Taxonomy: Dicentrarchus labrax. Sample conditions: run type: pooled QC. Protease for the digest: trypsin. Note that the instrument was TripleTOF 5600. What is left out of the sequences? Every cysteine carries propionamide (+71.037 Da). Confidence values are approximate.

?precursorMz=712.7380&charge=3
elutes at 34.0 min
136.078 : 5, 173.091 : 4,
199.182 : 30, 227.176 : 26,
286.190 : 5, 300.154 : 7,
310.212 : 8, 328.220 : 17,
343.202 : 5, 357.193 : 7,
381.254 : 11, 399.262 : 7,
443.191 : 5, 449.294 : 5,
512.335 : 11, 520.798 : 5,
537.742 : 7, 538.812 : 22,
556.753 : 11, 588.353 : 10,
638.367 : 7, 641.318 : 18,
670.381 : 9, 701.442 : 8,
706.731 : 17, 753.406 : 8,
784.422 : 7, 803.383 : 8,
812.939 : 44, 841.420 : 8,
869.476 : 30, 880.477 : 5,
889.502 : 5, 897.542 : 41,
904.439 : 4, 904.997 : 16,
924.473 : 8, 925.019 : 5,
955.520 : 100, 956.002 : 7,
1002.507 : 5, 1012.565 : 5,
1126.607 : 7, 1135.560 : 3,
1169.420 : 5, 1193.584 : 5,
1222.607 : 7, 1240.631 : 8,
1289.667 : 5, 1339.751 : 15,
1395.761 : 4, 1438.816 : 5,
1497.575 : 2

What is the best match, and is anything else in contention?
LITAIGEVVNNDPVIGDRLK
ID confidence: confident, 99%
Other contenders: none close

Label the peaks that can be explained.
173.09	int TA
199.18	a2
227.18	b2
300.15	int IGE
310.21	b3-H2O
328.22	b3
381.25	b4-H2O
399.26	b4
443.19	int VNND
512.34	b5
588.35	y5
638.37	int PVIGDR
670.38	y12(2+)
701.44	y6
706.73	prec-H2O(3+)
784.42	y14(2+)
812.94	y15(2+)
869.48	y16(2+)
897.54	y8
905.00	y17(2+)
955.52	y18(2+)
1012.57	y9
1126.61	y10
1222.61	b12-NH3
1339.75	y12
1438.82	y13

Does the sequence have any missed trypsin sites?
Cleavage did not occur after R18; the total is 1.